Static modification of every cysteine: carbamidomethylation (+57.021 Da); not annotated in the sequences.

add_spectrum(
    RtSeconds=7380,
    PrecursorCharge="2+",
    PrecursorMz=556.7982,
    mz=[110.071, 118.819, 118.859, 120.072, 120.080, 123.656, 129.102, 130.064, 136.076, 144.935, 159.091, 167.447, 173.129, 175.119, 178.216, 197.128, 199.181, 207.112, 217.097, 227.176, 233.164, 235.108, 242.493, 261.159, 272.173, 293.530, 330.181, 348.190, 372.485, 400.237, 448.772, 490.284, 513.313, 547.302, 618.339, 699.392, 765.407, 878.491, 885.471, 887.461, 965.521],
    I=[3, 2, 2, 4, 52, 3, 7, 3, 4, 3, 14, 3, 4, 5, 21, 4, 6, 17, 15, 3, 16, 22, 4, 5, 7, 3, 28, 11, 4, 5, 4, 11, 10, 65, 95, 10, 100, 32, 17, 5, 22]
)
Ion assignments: none
ID: none found

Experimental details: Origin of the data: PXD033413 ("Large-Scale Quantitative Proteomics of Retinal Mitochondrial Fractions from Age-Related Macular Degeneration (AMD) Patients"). Species: Homo sapiens. Proteins were digested with trypsin. The instrument used was Orbitrap Fusion Lumos.